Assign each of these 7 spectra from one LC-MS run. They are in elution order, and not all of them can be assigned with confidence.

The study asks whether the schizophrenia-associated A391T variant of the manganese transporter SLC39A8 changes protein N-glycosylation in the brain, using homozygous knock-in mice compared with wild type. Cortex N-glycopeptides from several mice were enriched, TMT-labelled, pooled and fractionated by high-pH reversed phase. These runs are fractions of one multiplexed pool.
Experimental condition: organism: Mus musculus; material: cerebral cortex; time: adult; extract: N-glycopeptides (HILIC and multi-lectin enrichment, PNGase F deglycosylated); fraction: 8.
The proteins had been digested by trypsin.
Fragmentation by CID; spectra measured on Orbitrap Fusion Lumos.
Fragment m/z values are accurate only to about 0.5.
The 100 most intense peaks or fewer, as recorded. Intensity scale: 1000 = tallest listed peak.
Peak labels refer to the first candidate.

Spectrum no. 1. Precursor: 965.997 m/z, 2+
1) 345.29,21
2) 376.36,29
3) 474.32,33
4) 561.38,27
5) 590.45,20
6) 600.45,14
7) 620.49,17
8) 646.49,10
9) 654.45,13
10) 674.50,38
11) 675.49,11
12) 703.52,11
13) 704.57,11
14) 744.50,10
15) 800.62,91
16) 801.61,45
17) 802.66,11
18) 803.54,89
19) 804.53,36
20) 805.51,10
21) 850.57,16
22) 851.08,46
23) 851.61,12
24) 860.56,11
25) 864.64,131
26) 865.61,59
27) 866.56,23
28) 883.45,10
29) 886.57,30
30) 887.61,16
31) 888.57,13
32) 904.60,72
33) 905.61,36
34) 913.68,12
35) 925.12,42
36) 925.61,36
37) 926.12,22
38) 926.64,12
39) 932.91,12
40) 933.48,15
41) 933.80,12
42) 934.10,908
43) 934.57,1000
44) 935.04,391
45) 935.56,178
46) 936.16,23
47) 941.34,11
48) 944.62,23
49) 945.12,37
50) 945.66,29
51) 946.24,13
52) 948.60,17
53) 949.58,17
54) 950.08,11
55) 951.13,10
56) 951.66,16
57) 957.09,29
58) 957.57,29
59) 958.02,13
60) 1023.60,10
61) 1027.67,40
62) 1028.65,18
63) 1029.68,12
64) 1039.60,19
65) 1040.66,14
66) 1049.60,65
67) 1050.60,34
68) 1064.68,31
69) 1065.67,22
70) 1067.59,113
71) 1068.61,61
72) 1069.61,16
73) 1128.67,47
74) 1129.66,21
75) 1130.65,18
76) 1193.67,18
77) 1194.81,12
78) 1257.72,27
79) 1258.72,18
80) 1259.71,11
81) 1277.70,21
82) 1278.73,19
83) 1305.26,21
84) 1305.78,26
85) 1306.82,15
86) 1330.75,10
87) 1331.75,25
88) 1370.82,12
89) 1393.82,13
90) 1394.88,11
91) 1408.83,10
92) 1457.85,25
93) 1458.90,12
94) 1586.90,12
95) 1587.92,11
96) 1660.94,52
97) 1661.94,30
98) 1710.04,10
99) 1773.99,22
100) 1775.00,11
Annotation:
864.64,y(5)
1067.59,b(7)
803.54,b(5)
904.60,b(6)
1049.60,b(7)-18
1068.61,b(7) iso1
865.61,y(5) iso1
1128.67,y(7)
1027.67,y(6)
674.50,b(4)
905.61,b(6) iso1
804.53,b(5) iso1
474.32,b(2)
886.57,b(6)-18
957.09,precursor-18^2
376.36,y(1)
561.38,b(3)
1257.72,y(8)
1457.85,y(10)
1277.70,b(9)
345.29,b(1)
1129.66,y(7) iso1
1278.73,b(9) iso1
1028.65,y(6) iso1
1258.72,y(8) iso1
1458.90,y(10) iso1
675.49,b(4) iso1
Interpretation: [+229.1629]-N[+0.9840]ESLETYPLMM[+15.9949]K[+229.1629] - 80% or [+229.1629]-N[+0.9840]ESLETYPLM[+15.9949]MK[+229.1629] - 20%
Too few site-determining ions to place the modification firmly.
Observed mass: 1929.979 Da

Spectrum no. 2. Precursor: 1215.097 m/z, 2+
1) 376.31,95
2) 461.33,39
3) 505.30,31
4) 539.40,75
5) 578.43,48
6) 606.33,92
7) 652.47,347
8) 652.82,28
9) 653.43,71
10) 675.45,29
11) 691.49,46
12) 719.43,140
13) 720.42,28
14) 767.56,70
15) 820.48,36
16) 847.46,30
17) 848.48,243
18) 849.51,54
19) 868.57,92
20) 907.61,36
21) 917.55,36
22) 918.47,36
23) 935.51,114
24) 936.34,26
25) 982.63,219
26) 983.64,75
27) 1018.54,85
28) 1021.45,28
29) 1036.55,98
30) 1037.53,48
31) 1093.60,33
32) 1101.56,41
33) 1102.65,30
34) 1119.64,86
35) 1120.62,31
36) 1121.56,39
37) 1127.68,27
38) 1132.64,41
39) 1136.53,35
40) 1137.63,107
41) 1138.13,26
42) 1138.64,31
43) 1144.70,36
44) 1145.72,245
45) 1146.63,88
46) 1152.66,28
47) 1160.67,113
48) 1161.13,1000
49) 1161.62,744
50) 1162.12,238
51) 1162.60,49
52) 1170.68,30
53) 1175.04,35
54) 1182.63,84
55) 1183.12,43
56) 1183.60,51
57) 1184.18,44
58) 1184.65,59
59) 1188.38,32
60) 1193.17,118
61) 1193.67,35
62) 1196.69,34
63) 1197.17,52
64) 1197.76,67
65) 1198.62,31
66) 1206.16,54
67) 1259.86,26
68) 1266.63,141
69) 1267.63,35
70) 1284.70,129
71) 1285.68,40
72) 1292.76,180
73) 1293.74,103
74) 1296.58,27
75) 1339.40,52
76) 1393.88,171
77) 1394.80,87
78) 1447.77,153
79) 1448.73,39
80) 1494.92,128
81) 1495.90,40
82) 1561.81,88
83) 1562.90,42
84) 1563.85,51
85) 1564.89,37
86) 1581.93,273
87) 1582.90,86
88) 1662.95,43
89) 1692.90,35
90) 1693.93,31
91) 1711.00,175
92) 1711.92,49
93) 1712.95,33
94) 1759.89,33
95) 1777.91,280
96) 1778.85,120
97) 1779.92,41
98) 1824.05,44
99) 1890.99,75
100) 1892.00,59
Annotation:
652.47,y(3)
1777.91,b(13)
1581.93,y(11)
1145.72,y(7)
848.48,b(5)
982.63,y(6)
1292.76,y(8)
1711.00,y(12)
1393.88,y(9)
1447.77,b(10)
1266.63,b(9)-18
719.43,b(4)
1284.70,b(9)
1494.92,y(10)
1778.85,b(13) iso1
935.51,b(6)
1137.63,b(8)
1293.74,y(8) iso1
1036.55,b(7)
376.31,y(1)
868.57,y(5)
606.33,b(3)
1561.81,b(11)
1146.63,y(7) iso1
1394.80,y(9) iso1
1582.90,y(11) iso1
1119.64,b(8)-18
1018.54,b(7)-18
1890.99,b(14)
539.40,y(2)
983.64,y(6) iso1
767.56,y(4)
1892.00,b(14) iso1
1206.16,precursor-18^2
849.51,b(5) iso1
1563.85,y(11)-18
1711.92,y(12) iso1
578.43,a(3)
1037.53,b(7) iso1
691.49,a(4)
1824.05,y(13)
1662.95,b(12)
1562.90,b(11) iso1
1495.90,y(10) iso1
1285.68,b(9) iso1
1448.73,b(10) iso1
918.47,b(6)-17
917.55,b(6)-18
820.48,a(5)
907.61,a(6)
1692.90,y(12)-18
1759.89,b(13)-18
505.30,b(2)
720.42,b(4) iso1
1127.68,y(7)-18
936.34,b(6) iso1
Interpretation: [+229.1629]-N[+0.9840]C[+57.0215]TIESTTFYNTDLYK[+229.1629] - 99%
Monoisotopic mass: 2428.1874 Da | Bonds covered: 14 of 15 | Observed mass: 2428.179 Da

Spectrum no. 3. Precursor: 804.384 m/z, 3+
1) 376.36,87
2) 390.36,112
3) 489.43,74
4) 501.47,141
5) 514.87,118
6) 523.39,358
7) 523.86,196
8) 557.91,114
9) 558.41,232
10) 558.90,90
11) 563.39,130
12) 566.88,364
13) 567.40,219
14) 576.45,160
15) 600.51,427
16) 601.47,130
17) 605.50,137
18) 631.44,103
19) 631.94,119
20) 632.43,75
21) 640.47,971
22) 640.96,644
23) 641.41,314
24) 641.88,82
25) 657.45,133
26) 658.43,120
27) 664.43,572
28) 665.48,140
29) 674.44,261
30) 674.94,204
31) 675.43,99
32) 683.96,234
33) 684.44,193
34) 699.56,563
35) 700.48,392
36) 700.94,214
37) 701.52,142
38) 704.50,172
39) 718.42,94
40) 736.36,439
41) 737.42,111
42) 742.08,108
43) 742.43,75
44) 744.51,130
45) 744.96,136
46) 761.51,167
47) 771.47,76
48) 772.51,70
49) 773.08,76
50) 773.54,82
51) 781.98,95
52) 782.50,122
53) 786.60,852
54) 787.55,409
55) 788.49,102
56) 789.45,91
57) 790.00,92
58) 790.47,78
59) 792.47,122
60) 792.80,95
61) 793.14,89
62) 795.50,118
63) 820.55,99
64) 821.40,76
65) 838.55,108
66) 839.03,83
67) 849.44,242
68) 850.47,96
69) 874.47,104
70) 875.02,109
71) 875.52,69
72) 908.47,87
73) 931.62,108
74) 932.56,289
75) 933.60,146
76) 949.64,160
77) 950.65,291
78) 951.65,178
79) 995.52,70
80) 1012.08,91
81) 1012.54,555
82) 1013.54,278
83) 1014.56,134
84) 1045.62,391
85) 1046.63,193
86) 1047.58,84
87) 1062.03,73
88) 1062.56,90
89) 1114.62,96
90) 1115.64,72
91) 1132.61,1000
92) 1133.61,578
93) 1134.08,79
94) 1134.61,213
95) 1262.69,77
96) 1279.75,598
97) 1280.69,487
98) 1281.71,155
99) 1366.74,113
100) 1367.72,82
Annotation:
1132.61,b(9)
640.47,y(11)^2
1279.75,y(11)
1133.61,b(9) iso1
664.43,b(4)
1012.54,y(8)
1280.69,y(11) iso1
736.36,y(6)
1045.62,b(8)
932.56,b(7)
1013.54,y(8) iso1
849.44,y(7)
683.96,y(12)^2
1046.63,b(8) iso1
761.51,b(5)
576.45,y(5)
933.60,b(7) iso1
665.48,b(4) iso1
563.39,b(3)
1366.74,y(12)
390.36,y(3)
737.42,y(6) iso1
838.55,b(14)^2
874.47,y(16)^2
1114.62,b(9)-18
850.47,y(7) iso1
781.98,b(13)^2
718.42,y(6)-18
1367.72,y(12) iso1
1262.69,y(11)-17
773.08,b(13)-18^2
1062.03,b(18)^2
995.52,y(8)-17
Interpretation: [+229.1629]-N[+0.9840]SMTPGNLSPGIYLC[+57.0215]N[+0.9840]ATNR - 65% or [+229.1629]-N[+0.9840]SMTPGNLSPGIYLC[+57.0215]NATN[+0.9840]R - 25%
Too few site-determining ions to place the modification firmly.
Observed mass: 2410.130 Da

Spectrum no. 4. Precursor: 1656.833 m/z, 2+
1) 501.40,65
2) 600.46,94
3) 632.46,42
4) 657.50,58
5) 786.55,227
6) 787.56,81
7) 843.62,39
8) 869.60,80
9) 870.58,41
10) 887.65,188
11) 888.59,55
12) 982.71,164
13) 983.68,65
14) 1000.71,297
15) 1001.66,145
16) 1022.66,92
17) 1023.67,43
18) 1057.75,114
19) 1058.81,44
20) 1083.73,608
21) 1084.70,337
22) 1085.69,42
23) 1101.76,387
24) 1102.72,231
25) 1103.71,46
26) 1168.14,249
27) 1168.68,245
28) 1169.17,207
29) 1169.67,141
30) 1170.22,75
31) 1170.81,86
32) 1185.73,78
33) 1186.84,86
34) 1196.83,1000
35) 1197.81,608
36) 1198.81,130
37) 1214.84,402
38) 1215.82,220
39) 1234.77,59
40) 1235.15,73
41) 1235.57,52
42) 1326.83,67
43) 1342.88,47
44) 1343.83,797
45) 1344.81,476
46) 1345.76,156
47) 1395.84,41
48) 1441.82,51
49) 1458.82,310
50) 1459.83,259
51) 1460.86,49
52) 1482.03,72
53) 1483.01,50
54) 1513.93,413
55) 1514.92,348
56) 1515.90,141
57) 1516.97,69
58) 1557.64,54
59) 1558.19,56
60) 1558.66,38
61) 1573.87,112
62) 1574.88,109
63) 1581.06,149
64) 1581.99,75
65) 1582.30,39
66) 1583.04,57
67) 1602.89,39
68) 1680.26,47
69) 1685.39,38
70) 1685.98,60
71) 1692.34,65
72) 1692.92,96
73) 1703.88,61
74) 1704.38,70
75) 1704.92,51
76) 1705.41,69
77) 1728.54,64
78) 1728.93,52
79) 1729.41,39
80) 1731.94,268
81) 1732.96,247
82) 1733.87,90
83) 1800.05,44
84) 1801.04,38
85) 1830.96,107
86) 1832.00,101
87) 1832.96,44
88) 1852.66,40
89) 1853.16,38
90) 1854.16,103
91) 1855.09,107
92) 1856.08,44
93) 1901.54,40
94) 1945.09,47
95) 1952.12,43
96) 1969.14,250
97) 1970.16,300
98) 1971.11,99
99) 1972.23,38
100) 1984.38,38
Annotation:
1196.83,b(10)-18
1343.83,y(10)
1197.81,b(10)-18 iso1
1083.73,b(9)-18
1344.81,y(10) iso1
1214.84,b(10)
1101.76,b(9)
1084.70,b(9)-18 iso1
1458.82,y(11)
1970.16,b(18) iso1
1000.71,b(8)
1731.94,y(14)
1459.83,y(11) iso1
1969.14,b(18)
1732.96,y(14) iso1
1168.68,y(8)-17
1102.72,b(9) iso1
786.55,b(6)
1215.82,b(10) iso1
887.65,b(7)
982.71,b(8)-18
1581.06,b(14)
1001.66,b(8) iso1
1573.87,y(12)
1574.88,y(12) iso1
1830.96,y(15)
1855.09,b(17) iso1
1854.16,b(17)
1832.00,y(15) iso1
600.46,b(4)
1022.66,y(7)
1186.84,a(10)
787.56,b(6) iso1
869.60,b(7)-18
1185.73,y(8)
1581.99,b(14) iso1
1482.03,b(13)
1326.83,y(10)-17
501.40,b(3)
657.50,b(5)
888.59,b(7) iso1
1483.01,b(13) iso1
1023.67,y(7) iso1
1952.12,b(18)-17
632.46,y(4)
Interpretation: [+229.1629]-AEAVGETLTLPGLVSADN[+0.9840]GTYTC[+57.0215]EAANK[+229.1629] picked at isotope +1 - 90%
Monoisotopic mass: 3310.6644 Da | Bonds covered: 16 of 27 | Observed mass: 3311.651 Da (M+1 peak)

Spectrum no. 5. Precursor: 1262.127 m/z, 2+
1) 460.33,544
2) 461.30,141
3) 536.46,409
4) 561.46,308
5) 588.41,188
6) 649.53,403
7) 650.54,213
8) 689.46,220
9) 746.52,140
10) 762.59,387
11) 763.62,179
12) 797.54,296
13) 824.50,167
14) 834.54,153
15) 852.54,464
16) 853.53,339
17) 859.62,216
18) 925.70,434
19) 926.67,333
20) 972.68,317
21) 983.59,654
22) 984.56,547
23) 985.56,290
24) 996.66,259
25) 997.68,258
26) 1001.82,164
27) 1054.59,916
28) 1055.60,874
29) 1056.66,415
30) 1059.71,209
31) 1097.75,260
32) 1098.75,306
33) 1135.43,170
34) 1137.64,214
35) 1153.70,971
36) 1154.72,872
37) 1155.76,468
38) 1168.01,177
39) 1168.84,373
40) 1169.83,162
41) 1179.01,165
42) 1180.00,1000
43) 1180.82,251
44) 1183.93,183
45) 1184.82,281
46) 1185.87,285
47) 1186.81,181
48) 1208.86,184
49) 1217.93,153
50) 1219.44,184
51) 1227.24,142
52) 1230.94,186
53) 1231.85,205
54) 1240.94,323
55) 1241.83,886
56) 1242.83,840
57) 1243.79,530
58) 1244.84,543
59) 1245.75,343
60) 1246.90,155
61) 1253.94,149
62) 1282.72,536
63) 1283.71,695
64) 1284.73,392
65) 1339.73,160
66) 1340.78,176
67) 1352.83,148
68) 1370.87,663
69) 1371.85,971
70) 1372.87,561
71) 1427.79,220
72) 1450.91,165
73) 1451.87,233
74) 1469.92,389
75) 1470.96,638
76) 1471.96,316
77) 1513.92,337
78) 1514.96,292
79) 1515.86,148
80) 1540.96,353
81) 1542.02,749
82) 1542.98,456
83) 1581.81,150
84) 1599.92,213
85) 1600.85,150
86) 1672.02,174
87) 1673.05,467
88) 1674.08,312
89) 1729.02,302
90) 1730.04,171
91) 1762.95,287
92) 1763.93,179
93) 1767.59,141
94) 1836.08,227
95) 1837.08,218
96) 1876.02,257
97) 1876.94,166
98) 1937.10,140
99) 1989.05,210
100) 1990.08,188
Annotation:
1153.70,b(8)
1054.59,b(7)
1241.83,y(9)
1154.72,b(8) iso1
1242.83,y(9) iso1
1370.87,y(10)
983.59,b(6)
460.33,b(2)
1282.72,b(9)
852.54,b(5)
925.70,y(5)
536.46,y(2)
649.53,y(3)
1469.92,y(11)
762.59,y(4)
1540.96,y(12)
1184.82,y(8)
1097.75,y(7)
996.66,y(6)
1451.87,y(11)-18
689.46,b(4)
650.54,y(3) iso1
588.41,b(3)
763.62,y(4) iso1
1672.02,y(13)
824.50,a(5)
1339.73,b(10)
834.54,b(5)-18
1581.81,b(13)-17
1352.83,y(10)-18
461.30,b(2) iso1
Interpretation: [+229.1629]-DN[+0.9840]QTYMAVEGSTAYLLC[+57.0215]K[+229.1629] - 90% or [+229.1629]-DNQ[+0.9840]TYMAVEGSTAYLLC[+57.0215]K[+229.1629] - 5%
Too few site-determining ions to place the modification firmly.
Monoisotopic mass: 2522.2439 Da | Bonds covered: 15 of 17 | Observed mass: 2522.239 Da

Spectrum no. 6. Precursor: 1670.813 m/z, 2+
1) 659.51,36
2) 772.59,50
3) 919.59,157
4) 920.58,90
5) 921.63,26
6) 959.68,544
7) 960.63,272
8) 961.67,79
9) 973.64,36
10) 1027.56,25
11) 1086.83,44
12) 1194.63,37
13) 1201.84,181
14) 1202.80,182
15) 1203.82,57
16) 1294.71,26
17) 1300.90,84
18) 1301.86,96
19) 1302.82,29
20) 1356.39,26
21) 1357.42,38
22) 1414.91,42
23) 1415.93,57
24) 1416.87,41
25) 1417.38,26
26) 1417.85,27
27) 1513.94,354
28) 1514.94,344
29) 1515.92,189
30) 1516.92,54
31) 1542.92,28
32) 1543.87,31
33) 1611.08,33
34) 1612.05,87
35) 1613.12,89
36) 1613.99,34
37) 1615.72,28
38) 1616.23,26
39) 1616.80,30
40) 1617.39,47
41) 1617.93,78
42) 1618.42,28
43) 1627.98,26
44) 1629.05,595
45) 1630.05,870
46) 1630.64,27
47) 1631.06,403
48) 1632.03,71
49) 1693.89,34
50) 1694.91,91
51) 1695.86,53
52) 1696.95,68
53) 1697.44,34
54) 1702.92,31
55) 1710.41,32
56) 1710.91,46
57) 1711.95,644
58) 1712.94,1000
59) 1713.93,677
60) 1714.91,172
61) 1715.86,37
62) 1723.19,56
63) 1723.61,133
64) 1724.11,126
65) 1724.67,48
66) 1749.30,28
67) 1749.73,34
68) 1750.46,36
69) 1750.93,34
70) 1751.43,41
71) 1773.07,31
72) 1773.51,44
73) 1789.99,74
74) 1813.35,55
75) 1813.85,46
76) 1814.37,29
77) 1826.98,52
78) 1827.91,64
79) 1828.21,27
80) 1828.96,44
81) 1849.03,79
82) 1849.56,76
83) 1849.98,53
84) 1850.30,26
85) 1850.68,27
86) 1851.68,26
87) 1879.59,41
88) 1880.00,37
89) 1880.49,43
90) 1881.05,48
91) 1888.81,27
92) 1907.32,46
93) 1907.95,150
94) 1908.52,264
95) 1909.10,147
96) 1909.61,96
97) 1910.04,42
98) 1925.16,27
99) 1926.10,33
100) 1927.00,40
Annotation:
1711.95,y(16)
1629.05,b(13)
1513.94,b(12)
1514.94,b(12) iso1
1201.84,b(9)
919.59,y(9)
1907.95,y(18)-18
1694.91,y(16)-17
920.58,y(9) iso1
1613.12,b(13)-17 iso1
1612.05,b(13)-17
1300.90,b(10)
1827.91,y(17) iso1
1695.86,y(16)-17 iso1
1826.98,y(17)
772.59,b(5)
1086.83,b(8)
1414.91,b(11)
1194.63,y(11)
659.51,b(4)
973.64,b(7)
1693.89,y(16)-18
1611.08,b(13)-18
Interpretation: [+229.1629]-SQLTISNLDVNVDPGTYVC[+57.0215]N[+0.9840]ATNAQGTTR picked at isotope +1 - 40% or [+229.1629]-SQLTISNLDVNVDPGTYVC[+57.0215]N[+0.9840]ATN[+0.9840]AQGTTR - 15% or [+229.1629]-SQLTISNLDVNVDPGTYVC[+57.0215]NATN[+0.9840]AQGTTR picked at isotope +1 - 15%
The extra dalton could be deamidation or an isotope peak.
Observed mass: 3339.611 Da (M+1 peak)

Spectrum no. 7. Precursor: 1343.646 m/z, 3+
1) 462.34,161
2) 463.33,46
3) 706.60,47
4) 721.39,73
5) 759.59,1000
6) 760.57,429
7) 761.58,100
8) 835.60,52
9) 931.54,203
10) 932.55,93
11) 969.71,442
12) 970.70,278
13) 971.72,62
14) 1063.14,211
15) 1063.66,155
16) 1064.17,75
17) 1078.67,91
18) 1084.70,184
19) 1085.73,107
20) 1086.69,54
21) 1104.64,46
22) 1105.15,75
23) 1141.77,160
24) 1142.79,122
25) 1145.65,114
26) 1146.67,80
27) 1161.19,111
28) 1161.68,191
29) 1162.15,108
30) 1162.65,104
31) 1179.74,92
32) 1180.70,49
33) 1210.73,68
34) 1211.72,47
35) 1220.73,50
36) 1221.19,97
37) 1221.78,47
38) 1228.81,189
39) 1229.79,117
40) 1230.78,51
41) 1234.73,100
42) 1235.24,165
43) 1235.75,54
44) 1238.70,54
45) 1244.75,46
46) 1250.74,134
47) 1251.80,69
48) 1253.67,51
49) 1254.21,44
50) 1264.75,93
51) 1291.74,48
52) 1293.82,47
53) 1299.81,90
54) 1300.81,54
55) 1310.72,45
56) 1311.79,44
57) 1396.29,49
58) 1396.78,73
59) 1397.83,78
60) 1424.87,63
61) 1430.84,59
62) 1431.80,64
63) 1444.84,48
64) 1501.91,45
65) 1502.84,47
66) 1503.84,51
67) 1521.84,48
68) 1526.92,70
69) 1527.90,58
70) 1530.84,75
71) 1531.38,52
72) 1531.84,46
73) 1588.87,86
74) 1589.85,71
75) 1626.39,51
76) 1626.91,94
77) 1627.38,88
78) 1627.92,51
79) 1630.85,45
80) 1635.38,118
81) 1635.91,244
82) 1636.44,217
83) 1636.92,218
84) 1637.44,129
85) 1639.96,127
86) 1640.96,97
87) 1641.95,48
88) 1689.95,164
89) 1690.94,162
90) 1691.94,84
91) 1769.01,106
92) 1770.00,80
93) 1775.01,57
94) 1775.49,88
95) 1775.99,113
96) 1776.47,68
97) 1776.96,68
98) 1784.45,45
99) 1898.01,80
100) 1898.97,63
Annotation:
759.59,y(6)
969.71,y(8)
760.57,y(6) iso1
970.70,y(8) iso1
1063.14,b(16)^2
1228.81,y(11)
1084.70,y(9)
1689.95,y(15)
1690.94,y(15) iso1
462.34,y(3)
1141.77,y(10)
1250.74,b(9)
1639.96,b(12)
1142.79,y(10) iso1
1635.38,b(27)^2
1229.79,y(11) iso1
1161.19,b(18)-18^2
1085.73,y(9) iso1
1769.01,b(13)
1640.96,b(12) iso1
1179.74,b(8)
1078.67,b(7)
1299.81,y(12)
1588.87,y(14)
1770.00,b(13) iso1
1898.01,b(14)
1397.83,b(10)
1589.85,y(14) iso1
1526.92,b(11)
1210.73,y(11)-18
1898.97,b(14) iso1
1527.90,b(11) iso1
1775.01,b(30)-18^2
835.60,b(5)
1626.39,b(27)-18^2
1220.73,b(19)^2
1180.70,b(8) iso1
1291.74,b(20)-18^2
706.60,b(4)
1104.64,b(17)-18^2
463.33,y(3) iso1
Interpretation: [+229.1629]-ITYVEN[+0.9840]QTAM[+15.9949]ELEEQVTLTC[+57.0215]EASGDPIPSITWR picked at isotope +1 - 85%
Monoisotopic mass: 4026.9281 Da | Bonds covered: 20 of 32 | Observed mass: 4027.916 Da (M+1 peak)